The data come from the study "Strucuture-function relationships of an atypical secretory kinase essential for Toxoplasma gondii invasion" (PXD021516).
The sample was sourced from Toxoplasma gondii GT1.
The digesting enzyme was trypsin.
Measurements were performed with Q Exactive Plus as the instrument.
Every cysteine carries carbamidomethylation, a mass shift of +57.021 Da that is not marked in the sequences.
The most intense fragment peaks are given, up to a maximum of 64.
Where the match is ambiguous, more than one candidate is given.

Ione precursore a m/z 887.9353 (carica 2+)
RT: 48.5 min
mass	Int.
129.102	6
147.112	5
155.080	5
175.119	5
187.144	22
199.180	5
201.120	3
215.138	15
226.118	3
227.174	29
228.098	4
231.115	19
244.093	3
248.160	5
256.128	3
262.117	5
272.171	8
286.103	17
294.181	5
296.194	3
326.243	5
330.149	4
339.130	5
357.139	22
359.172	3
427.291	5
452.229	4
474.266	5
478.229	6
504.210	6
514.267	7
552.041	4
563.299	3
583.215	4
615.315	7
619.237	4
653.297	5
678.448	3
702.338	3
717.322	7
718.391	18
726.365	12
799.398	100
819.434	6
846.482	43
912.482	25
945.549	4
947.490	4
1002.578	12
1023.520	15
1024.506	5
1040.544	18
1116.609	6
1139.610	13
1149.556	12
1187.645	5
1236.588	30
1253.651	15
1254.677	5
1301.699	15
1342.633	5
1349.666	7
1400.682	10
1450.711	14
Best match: ESSAFNVQLPSTGYFK (0.99)
Mods: none; Chemical formula: C81H119N19O26; Theoretical neutral mass: 1773.8574 Da; Share of listed intensity explained: 41%; Bonds covered: 10 of 15; Neutral mass: 1773.856 Da; Residues the ladder does not order: E1-F5, G13-Y14
Fragment assignments:
799.398 → y7
912.482 → y8
357.139 → b4-H2O
1040.544 → y9
286.103 → b3-H2O
1023.520 → y9-NH3
1253.651 → y11
1139.610 → y10
717.322 → b7-H2O
615.315 → y5
514.267 → y4
129.102 → y1-H2O
504.210 → b5-H2O
294.181 → y2
147.112 → y1
653.297 → int. PSTGYF
619.237 → b6-NH3
702.338 → y6